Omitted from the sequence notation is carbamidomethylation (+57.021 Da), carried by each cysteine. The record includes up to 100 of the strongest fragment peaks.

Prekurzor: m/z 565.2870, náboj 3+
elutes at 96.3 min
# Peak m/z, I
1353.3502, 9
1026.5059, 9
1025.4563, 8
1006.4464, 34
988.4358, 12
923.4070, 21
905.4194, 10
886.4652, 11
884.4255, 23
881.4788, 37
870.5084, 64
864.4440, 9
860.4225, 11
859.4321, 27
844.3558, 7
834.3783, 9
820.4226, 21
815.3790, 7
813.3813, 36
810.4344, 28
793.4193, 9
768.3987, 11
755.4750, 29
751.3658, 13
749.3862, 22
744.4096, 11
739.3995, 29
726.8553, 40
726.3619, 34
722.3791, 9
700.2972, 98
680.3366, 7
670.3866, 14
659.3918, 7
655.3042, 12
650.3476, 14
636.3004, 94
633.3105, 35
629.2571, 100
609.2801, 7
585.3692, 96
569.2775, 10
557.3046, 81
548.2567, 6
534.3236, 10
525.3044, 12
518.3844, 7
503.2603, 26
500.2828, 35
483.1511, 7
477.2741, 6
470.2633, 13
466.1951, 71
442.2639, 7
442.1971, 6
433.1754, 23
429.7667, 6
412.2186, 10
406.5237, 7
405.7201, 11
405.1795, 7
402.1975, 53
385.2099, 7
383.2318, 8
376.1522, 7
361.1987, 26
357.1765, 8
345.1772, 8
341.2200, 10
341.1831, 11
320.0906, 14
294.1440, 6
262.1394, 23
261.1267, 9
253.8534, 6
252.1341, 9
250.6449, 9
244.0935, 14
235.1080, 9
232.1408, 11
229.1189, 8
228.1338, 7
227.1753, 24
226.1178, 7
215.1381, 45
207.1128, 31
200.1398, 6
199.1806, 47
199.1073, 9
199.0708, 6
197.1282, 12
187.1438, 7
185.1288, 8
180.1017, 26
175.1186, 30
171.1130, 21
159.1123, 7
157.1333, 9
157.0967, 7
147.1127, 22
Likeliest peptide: IINEPTAAALAYGM[Oxidation]DK, secure, 99%
Mods: oxidation on M14; Formula: C74H120N18O25S; Calculated monoisotopic mass: 1692.8393 Da; Mass error: -0.1 ppm; Bond coverage: 12 of 15; Residues whose order the peaks leave open: P5-T6, G13-M14
Fragment assignments: 147.1127: y_1+, 199.1806: a_2+, 227.1753: b_2+, 262.1394: y_2+, 320.0906: GM[Oxidation]D internal, 341.1831: PTAA internal, 341.2200: b_3+, 345.1772: y_3-CH4SO+, 357.1765: INE internal, 402.1975: y_4-CH4SO+, 412.2186: PTAAA internal, 442.2639: a_4+, 466.1951: y_4+, 470.2633: b_4+, 483.1511: YGM[Oxidation]D internal, 525.3044: PTAAAL internal, 629.2571: y_5+, 636.3004: y_6-CH4SO+, 650.3476: b_6-H2O+, 700.2972: y_6+, 722.3791: b_7-NH3+, 739.3995: b_7+, 749.3862: y_7-CH4SO+, 793.4193: b_8-NH3+, 810.4344: b_8+, 813.3813: y_7+, 820.4226: y_8-CH4SO+, 864.4440: b_9-NH3+, 881.4788: b_9+, 884.4255: y_8+, 1026.5059: y_10+
Another precursor seems to contribute: IM[Oxidation]DGLPVTIR [z=2] - 175.1186: y_1+, 261.1267: b_2+, 376.1522: b_3+, 433.1754: b_4+, 585.3692: y_5+, 755.4750: y_7+, 870.5084: y_8+

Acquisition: Conditions of this sample: organism: Bdellovibrio bacteriovorus; material: cells; extract: whole cell extract; method: Q Exactive, HCD, 120 min gradient. The enzyme used for digestion was trypsin. For these spectra the fragmentation method was HCD.